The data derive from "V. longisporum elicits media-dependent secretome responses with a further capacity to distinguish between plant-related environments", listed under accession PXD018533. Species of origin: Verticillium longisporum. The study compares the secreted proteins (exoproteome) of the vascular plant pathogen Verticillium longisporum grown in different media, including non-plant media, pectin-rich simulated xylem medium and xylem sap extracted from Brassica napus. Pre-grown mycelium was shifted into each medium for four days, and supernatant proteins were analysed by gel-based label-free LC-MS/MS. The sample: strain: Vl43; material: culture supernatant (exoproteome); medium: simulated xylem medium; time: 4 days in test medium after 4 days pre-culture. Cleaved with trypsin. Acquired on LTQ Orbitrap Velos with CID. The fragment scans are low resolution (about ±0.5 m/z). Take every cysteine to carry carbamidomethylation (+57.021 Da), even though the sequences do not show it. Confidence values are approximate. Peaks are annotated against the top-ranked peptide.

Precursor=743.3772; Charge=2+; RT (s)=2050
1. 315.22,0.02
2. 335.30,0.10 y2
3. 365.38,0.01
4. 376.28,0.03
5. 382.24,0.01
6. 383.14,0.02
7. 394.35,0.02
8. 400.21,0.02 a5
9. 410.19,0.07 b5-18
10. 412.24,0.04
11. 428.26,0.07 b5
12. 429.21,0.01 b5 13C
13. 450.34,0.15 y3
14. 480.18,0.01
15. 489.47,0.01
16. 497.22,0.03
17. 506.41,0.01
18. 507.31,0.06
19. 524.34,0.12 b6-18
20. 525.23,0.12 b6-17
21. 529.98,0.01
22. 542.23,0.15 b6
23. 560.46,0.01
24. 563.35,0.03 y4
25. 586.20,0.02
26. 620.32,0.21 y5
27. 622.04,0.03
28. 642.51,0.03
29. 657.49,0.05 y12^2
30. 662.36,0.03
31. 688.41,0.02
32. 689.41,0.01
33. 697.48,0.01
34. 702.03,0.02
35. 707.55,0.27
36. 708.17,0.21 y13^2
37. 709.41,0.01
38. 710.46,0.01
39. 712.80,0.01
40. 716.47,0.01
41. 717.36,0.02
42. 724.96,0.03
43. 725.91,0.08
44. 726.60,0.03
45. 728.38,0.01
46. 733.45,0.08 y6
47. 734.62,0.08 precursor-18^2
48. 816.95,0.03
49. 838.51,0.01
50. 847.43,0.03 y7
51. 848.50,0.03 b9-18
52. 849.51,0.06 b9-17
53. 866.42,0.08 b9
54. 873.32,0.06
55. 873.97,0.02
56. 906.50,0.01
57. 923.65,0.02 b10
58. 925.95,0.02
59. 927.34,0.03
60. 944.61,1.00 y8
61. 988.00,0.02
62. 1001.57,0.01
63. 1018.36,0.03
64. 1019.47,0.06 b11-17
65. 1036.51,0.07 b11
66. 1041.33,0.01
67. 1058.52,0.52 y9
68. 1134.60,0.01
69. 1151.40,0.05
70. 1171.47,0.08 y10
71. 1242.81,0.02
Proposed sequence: ATAALNPNLGIDCR (99%)
Mods: only the fixed ones
Elemental formula: C61H104N20O21S
Theoretical neutral mass: 1484.7406 Da
Error: -0.5 ppm
Matched intensity: 72%
Bond coverage: 11 of 13
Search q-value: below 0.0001
Residues the ladder does not order: C13-R14